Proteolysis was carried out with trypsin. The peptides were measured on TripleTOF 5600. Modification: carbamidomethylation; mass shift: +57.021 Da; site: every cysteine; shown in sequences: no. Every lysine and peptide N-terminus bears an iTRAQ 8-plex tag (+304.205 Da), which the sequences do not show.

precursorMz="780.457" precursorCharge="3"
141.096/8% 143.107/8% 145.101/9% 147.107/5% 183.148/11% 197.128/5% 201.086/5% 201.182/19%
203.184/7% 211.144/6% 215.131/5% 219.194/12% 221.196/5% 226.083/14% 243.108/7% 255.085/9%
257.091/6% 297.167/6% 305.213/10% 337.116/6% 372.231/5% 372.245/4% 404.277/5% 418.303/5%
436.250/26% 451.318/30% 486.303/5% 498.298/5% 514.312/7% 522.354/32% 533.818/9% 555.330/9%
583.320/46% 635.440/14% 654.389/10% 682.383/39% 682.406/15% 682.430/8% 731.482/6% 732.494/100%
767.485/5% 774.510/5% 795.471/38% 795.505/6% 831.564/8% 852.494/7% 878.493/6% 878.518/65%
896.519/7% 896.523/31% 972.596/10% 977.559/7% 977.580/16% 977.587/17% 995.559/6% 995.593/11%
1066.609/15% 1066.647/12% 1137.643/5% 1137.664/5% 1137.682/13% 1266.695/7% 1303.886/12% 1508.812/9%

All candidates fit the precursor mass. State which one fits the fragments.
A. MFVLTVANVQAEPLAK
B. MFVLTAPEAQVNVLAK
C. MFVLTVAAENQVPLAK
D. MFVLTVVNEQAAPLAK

C = MFVLTVAAENQVPLAK.

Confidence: 99%
Explained peaks:
- internal PL-28, 183.15
- internal VP, 197.13
- internal AE, 201.09
- internal PL, 211.14
- internal NQ, 243.11
- intact tag, 305.21
- b1, 436.25
- y1, 451.32
- y2, 522.35
- a2, 555.33
- b2, 583.32
- y3, 635.44
- a3, 654.39
- b3, 682.38
- y4, 732.49
- b4, 795.47
- y5, 831.56
- b5-18, 878.52
- b5, 896.52
- b6-18, 977.58
- b6, 995.59
- b7, 1066.61
- b8, 1137.66
- b9, 1266.70
- b11, 1508.81